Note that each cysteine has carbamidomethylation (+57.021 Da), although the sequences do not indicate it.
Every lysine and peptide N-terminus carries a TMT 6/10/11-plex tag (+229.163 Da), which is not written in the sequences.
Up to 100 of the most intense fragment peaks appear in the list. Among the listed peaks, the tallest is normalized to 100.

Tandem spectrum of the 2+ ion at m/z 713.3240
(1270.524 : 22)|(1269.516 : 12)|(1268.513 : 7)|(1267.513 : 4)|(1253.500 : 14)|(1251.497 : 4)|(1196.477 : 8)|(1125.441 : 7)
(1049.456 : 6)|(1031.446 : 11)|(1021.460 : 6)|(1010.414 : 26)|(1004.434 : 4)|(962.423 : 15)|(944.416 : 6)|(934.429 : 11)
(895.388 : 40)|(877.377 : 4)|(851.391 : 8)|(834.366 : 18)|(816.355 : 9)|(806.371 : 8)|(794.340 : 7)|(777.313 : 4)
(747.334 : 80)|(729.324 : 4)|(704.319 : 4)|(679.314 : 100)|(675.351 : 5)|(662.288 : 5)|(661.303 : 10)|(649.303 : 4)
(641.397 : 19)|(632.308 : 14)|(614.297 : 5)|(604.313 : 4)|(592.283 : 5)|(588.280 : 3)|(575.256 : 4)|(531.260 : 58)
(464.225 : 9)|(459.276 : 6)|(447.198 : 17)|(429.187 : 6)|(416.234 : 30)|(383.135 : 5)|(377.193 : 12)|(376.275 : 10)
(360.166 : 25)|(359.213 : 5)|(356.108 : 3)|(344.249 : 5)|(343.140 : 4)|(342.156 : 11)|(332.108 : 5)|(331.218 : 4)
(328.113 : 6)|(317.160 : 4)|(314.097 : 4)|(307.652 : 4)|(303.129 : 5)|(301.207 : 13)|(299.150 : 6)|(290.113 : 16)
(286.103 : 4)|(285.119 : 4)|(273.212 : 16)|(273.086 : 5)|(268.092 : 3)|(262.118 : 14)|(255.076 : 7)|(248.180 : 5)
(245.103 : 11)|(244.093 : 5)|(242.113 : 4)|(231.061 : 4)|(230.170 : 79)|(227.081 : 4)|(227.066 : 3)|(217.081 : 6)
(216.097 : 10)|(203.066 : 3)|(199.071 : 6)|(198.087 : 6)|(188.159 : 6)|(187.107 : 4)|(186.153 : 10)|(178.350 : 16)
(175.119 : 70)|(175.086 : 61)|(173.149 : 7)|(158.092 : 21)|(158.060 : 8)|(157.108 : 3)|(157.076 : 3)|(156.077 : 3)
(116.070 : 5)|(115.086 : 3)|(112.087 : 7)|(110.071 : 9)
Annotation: 175.119: y1+ +R, 377.193: y2+ +W(+15.99), 464.225: y3+ +S, 592.283: y4+ +Q, 679.314: y5+ +S, 794.340: y6+ +D, 895.388: y7+ +T, 1010.414: y8+ +D, 1125.441: y9+ +D, 301.207: b1+ +A, 416.234: b2+ +D, 531.260: b3+ +D, 632.308: b4+ +T, 747.334: b5+ +D, 834.366: b6+ +S, 962.423: b7+ +Q, 1049.456: b8+ +S, 157.108: y1-H2O+, 158.092: y1-NH3+, 360.166: y2-NH3+, 447.198: y3-NH3+, 575.256: y4-NH3+, 661.303: y5-H2O+, 662.288: y5-NH3+, 777.313: y6-NH3+, 877.377: y7-H2O+, 614.297: b4-H2O+, 729.324: b5-H2O+, 816.355: b6-H2O+, 944.416: b7-H2O+, 1031.446: b8-H2O+, 273.212: a1+, 604.313: a4+, 806.371: a6+, 934.429: a7+, 1021.460: a8+, 704.319: precursor-H2O++, 198.087: internal SQ-H2O, 199.071: internal DT-H2O, 203.066: internal DS, 216.097: internal SQ, 217.081: internal DT, 231.061: internal DD, 262.118: internal SW(+15.99)-CO, 285.119: internal SQS-H2O, 290.113: internal SW(+15.99), 303.129: internal SQS, 314.097: internal DDT-H2O, 332.108: internal DDT, 112.087: imm(R-NH3), 230.170: whole tag
First choice: ADDTDSQSW(+15.99)R (90%)
Chemical formula: C55[13C]4H89N16[15N]O24; Monoisotopic mass: 1424.6371 Da; Error: -2.6 ppm; Bonds covered: 9 of 9; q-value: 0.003; Species: Homo sapiens; Measured neutral mass: 1424.633 Da; Residues whose order the peaks leave open: none

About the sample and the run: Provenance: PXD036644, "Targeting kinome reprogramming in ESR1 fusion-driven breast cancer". The study covers Homo sapiens and Mus musculus. The sample: material: patient-derived xenograft tumor; clinical group: ER-positive breast cancer; fraction: 04. Peptides were generated by digestion with trypsin. Measured on LTQ Orbitrap (HCD).